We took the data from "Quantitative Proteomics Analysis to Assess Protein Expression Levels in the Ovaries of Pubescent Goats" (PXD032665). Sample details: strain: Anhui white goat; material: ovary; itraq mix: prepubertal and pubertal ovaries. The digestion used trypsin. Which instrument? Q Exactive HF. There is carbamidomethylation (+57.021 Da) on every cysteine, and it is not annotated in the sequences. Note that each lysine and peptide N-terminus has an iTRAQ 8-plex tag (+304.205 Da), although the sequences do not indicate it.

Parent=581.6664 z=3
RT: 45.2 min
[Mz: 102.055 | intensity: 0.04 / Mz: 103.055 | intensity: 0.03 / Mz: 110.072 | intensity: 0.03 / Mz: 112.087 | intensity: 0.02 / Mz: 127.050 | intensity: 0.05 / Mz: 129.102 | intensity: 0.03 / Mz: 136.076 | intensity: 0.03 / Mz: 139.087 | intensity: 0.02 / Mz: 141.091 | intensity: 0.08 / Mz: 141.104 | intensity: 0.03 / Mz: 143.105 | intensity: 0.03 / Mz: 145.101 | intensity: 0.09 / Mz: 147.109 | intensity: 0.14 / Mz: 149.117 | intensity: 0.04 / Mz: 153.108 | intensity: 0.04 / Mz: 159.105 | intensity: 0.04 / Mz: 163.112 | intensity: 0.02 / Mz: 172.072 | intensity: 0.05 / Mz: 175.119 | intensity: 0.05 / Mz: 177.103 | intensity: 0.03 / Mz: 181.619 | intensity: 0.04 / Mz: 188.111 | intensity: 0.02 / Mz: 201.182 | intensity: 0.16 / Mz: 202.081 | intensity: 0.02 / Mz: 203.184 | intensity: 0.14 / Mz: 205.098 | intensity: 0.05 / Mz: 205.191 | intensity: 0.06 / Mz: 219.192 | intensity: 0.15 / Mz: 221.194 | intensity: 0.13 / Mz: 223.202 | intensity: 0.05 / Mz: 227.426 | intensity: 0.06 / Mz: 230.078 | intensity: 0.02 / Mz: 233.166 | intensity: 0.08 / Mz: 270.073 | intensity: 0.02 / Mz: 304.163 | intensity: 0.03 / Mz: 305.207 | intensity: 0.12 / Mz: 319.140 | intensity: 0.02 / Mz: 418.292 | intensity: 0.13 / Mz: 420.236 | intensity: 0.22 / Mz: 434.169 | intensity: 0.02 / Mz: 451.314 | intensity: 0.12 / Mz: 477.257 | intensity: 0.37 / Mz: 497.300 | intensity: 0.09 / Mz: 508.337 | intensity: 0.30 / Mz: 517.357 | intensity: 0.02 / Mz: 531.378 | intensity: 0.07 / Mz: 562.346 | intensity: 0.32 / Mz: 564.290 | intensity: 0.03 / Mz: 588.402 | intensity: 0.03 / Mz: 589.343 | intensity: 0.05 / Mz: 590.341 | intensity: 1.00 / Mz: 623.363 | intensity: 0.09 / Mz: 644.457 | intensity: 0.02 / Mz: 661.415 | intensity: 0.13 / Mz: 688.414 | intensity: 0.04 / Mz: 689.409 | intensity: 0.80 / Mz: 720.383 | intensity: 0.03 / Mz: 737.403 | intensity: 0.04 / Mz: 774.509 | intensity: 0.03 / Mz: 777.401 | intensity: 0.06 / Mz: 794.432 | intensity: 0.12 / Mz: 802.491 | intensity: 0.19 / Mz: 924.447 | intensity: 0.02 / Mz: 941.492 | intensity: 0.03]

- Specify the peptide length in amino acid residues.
  11 residues long.

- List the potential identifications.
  {"N(+0.98)GLVLFGNDGK": "99%"}

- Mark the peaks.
  202.081 is int. ND-28, 230.078 is int. ND, 319.140 is int. FGN, 420.236 is b1, 451.314 is y1, 477.257 is b2, 508.337 is y2, 562.346 is a3, 590.341 is b3, 623.363 is y3, 661.415 is a4, 689.409 is b4, 720.383 is y4-17, 737.403 is y4, 777.401 is y5-17, 794.432 is y5, 802.491 is b5, 941.492 is y6